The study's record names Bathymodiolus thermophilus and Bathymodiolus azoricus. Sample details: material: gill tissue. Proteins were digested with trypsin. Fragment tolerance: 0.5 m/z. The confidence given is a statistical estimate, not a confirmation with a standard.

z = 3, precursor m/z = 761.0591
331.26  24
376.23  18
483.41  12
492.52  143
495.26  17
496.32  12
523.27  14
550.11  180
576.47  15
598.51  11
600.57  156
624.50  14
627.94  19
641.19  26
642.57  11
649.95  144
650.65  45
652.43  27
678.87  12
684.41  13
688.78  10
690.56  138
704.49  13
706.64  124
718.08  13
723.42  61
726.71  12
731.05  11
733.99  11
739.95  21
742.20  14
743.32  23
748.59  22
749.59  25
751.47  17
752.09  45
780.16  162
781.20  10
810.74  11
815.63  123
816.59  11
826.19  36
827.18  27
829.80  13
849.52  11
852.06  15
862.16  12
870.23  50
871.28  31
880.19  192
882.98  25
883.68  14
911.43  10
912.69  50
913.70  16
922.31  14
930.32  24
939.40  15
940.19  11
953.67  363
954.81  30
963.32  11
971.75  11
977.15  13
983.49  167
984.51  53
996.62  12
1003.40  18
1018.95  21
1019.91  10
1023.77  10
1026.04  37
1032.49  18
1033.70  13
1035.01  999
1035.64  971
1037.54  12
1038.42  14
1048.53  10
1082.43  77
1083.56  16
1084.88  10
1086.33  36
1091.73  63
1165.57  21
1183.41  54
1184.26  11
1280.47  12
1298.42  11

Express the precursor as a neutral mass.
From (m/z − 1.00728) × 3 we get 2280.155 Da.

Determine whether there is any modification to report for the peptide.
Yes. Modification entry: oxidation on M17.

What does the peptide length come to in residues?
Peptide length = 20 residues.

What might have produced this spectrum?
VLYFEAFLVTDPGSTPM[+15.9949]IHK
Certainty: firm, 99%

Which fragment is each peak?
y9++ or b8++ = 492.52, y10++ = 550.11, y11++ = 600.57, y12++ or b11++ = 649.95, b5 = 652.43, y18+++ = 690.56, y13++ = 706.64, b6 = 723.42, y14++ = 780.16, y15++ = 815.63, b7 = 870.23, b7 13C = 871.28, y16++ = 880.19, y17++ = 953.67, y9 or b8 = 983.49, y18-H2O++ = 1026.04, y18++ = 1035.01, y19++ = 1091.73, b10-H2O = 1165.57, b10 = 1183.41, b10 13C = 1184.26

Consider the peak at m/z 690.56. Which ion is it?
The ion y18+++ accounts for m/z 690.56: the last 18 residues (YFEAFLVTDPGSTPMIHK), charge 3+.

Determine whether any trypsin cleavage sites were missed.
No, none.

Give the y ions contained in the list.
y10, y11, y13, y14, y15, y16, y17, y18 and y19.

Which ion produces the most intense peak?
For m/z 1035.01, the assignment is y18++: the last 18 residues (YFEAFLVTDPGSTPMIHK), charge 2+.